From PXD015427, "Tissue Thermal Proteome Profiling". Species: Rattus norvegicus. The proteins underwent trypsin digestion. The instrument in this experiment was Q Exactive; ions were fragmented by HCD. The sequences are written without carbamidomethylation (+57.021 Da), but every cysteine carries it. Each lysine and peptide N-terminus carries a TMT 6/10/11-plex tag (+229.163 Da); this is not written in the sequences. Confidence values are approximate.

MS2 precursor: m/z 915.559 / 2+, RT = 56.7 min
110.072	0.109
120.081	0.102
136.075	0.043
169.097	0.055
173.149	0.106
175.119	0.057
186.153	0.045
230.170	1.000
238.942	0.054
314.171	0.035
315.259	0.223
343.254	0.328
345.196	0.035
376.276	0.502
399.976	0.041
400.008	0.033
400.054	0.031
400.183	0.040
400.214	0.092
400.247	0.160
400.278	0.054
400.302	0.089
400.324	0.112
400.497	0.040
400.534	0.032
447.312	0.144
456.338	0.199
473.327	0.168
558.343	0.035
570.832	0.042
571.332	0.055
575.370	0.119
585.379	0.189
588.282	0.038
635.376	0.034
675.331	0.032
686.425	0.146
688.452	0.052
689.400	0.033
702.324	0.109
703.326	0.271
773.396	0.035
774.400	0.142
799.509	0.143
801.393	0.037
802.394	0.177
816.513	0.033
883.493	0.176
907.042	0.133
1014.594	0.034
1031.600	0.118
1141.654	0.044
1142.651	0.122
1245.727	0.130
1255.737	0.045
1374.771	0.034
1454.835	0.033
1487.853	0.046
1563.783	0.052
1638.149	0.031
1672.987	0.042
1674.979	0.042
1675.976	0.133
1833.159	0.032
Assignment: IIETLSQQLQAK, 0.99
Molecular formula: C76[13C]8H146N18[15N]2O24; Calculated monoisotopic mass: 1829.1028 Da; Intensity explained: 55%; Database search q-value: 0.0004; Species: Rattus norvegicus; Precursor neutral mass: 1829.103 Da
Marked peaks: 230.170 whole tag, 315.259 a1, 343.254 b1, 376.276 y1, 447.312 y2, 456.338 b2, 558.343 y3-NH3, 575.370 y3, 585.379 b3, 686.425 b4, 688.452 y4, 799.509 b5, 816.513 y5, 907.042 prec-NH3++, 1014.594 b7, 1031.600 y7, 1142.651 b8, 1245.727 y9, 1255.737 b9, 1374.771 y10, 1454.835 b11, 1487.853 y11